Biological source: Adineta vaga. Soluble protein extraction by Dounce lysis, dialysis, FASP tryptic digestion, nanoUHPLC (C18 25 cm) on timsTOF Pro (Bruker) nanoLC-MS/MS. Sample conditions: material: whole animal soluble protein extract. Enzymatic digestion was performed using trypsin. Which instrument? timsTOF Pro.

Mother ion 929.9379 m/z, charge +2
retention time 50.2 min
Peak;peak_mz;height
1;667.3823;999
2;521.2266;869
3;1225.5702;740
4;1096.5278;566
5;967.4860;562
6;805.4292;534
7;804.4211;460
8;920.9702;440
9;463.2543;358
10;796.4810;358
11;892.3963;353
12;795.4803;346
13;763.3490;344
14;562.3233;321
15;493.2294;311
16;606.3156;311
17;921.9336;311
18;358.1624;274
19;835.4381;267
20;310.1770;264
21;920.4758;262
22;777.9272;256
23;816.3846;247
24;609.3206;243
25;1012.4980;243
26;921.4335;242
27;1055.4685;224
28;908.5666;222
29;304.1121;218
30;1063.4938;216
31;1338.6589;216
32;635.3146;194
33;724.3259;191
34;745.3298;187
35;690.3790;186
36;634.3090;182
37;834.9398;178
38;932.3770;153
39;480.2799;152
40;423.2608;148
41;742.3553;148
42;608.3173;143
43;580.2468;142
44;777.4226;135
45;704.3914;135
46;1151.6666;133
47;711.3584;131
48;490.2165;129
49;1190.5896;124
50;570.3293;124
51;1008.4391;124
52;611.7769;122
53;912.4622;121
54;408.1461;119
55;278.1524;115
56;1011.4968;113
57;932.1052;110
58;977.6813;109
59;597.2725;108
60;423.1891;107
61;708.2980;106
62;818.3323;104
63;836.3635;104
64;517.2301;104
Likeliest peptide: LDEYLEEYNQVNTTK (99%)
PTMs: none
Calculated mass: 1857.8632 Da
Precursor error: -1.1 ppm
Intensity explained: 43%
Residues the ladder does not order: L1-E3, N12-K15
Fragment assignments: b4 521.2266; y10 1225.5702; y9 1096.5278; y8 967.4860; y7 804.4211; y4 463.2543; b7 892.3963; b6 763.3490; y5 562.3233; a4 493.2294; a5 606.3156; precursor-NH3++ M+1 921.9336; b3 358.1624; precursor-NH3++ 921.4335; b8 1055.4685; y11 1338.6589; y6 690.3790; b5 634.3090; y12-H2O++ 742.3553